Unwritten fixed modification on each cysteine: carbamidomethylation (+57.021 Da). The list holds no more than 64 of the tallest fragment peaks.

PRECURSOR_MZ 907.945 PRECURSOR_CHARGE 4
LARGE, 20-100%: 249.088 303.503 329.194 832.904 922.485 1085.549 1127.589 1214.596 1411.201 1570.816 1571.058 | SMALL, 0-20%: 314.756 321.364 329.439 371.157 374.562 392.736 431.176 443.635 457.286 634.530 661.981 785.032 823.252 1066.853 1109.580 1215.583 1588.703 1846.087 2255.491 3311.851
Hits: {"M(ox)TGVGGRPELILEAASDPTGPWYEYGFNFKPGR": "60%"}
Explained peaks:
mz,ion
329.194,y3+
249.088,b2+
1085.549,y9+
1214.596,y10+
922.485,y8+
1127.589,b11+
457.286,y4+
1109.580,b11-H2O+
371.157,int ASDP

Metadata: organism=Schistosoma mansoni. Sample conditions: material: esophageal fragment; time: adult, 45 days after mouse infection. The enzyme used for digestion was trypsin.